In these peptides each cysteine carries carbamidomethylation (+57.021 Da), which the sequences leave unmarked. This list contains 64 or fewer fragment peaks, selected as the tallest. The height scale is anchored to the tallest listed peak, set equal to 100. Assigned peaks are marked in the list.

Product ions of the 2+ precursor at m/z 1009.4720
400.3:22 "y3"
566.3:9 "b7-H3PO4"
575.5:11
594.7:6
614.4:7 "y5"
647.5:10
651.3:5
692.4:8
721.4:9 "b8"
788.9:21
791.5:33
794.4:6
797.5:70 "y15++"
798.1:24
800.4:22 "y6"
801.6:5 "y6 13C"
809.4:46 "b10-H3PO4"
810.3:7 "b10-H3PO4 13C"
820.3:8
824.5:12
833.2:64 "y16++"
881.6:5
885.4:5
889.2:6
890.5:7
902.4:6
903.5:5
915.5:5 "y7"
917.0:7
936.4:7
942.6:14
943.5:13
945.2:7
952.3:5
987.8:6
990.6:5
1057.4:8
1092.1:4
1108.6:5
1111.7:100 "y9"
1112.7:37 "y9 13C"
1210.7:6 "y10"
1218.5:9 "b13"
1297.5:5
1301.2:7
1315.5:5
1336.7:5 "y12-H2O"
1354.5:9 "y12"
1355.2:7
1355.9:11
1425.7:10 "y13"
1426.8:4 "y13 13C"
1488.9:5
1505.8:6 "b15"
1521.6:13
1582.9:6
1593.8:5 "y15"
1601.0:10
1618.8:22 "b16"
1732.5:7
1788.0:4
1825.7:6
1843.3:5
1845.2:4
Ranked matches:
1. S(+79.97)ADAPAAGSVPVDWTLPQR [99%]
Modified residues: phosphorylation on S1 | Calculated mass: 2016.9306 Da | Precursor error: -0.6 ppm | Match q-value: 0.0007 | Precursor neutral mass: 2016.929 Da | Order not fixed by the main ion series: S1-D3, P5-A6, P11-V12, P17-R19

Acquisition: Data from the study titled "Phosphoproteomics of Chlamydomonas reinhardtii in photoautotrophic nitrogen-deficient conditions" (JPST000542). The sample: organism: Chlamydomonas reinhardtii; material: cells; genotype: wild type; medium: photoautotrophic, nitrogen-deficient, air with 5% CO2. enzyme=trypsin. The mass spectrometer was LTQ Orbitrap. The fragment scans are low resolution (about ±0.5 m/z).